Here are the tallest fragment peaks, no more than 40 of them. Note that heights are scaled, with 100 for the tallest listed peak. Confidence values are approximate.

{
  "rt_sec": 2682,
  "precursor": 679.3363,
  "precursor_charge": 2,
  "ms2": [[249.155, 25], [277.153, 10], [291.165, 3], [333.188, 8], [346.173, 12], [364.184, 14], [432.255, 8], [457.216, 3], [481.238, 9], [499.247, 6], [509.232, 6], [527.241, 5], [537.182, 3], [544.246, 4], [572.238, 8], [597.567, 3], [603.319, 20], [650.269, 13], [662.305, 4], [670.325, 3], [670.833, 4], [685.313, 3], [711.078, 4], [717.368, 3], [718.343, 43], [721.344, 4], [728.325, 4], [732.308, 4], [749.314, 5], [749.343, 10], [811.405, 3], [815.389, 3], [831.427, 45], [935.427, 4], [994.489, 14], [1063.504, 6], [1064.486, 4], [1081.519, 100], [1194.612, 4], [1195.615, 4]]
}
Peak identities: 333.188 (y2 +WK), 432.255 (y3 +V), 603.319 (y5 +GN), 718.343 (y6 +D), 831.427 (y7 +I), 994.489 (y8 +Y), 1081.519 (y9 +S), 1194.612 (y10 +I), 277.153 (b2 +YI), 364.184 (b3 +S), 527.241 (b4 +Y), 1063.504 (y9-H2O), 1064.486 (y9-NH3), 346.173 (b3-H2O), 509.232 (b4-H2O), 249.155 (a2), 499.247 (a4), 670.325 (prec-H2O++), 670.833 (prec-NH3++), 457.216 (internal-GNVW), 1195.615 (y10 isotope)
Best candidate: YISYIDGNVWK, fair; YISYLDGNVWK, speculative
The I/L forms fit the peaks equally well.
Observed mass: 1356.658 Da

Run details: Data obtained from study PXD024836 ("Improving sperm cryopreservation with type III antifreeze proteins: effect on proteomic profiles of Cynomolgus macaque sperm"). Recorded for this sample: organism: Macaca fascicularis; material: sperm. Peptides were generated by digestion with trypsin. The data come from timsTOF Pro.